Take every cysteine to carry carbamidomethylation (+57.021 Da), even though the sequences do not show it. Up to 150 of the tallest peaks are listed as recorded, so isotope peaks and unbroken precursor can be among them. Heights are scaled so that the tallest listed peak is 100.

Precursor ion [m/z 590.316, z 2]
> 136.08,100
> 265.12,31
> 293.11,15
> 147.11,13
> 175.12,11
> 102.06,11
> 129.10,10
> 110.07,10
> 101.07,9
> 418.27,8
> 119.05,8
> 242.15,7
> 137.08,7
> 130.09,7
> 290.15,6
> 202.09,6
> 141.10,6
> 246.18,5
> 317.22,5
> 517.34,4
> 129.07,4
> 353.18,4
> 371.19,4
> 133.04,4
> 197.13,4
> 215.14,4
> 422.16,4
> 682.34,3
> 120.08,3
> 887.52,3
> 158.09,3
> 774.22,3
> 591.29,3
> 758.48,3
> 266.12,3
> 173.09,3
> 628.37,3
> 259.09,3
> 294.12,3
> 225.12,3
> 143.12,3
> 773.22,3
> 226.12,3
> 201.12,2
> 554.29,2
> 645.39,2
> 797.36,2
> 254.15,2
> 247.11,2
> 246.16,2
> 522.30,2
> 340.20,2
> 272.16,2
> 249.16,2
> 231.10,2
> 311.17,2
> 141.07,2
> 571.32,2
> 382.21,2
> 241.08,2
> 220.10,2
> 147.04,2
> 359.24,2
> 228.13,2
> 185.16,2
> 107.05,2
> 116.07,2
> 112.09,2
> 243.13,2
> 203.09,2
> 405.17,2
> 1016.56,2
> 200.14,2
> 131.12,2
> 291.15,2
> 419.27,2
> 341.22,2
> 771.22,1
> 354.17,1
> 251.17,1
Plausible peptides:
  YEELQVTAVK: near certain
Modifications: none | Formula: C53H86N12O18 | Monoisotopic mass: 1178.6183 Da | Bonds covered: 9 of 9 | From protein: Keratin 2 (Krt2, A0A0G2JWX4)
Peak identities:
101.07: Q immonium
102.06: E immonium
129.10: y1-H2O
130.09: y1-NH3
136.08: Y immonium
137.08: Y immonium 13C
147.11: y1
173.09: int(TA)
200.14: int(QV-CO)
201.12: int(VT)
215.14: int(EL-CO)
225.12: int(EL-H2O)
228.13: int(QV)
231.10: int(EE-CO)
241.08: int(EE-H2O)
242.15: int(LQ)
243.13: int(EL)
246.18: y2
254.15: int(VTA-H2O)
259.09: int(EE)
265.12: a2
266.12: a2 13C
272.16: int(VTA)
293.11: b2
294.12: b2 13C
317.22: y3
341.22: int(LQV)
353.18: int(ELQ-H2O)
371.19: int(ELQ)
418.27: y4
419.27: y4 13C
422.16: b3
517.34: y5
628.37: y6-NH3
645.39: y6
758.48: y7
887.52: y8
1016.56: y9

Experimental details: The sample under study is from Rattus norvegicus. The study defines the protein composition of scent marks deposited by female rats and compares it with voided urine and clitoral gland extracts to identify the tissue origin of scent proteins. Samples come from Brown Norway and Wistar Han laboratory females and from wild-caught females, and were analysed by label-free quantitative proteomics. Recorded for this sample: method: nanoLC-MS/MS, data-dependent acquisition, label-free. Proteolytic enzyme: trypsin.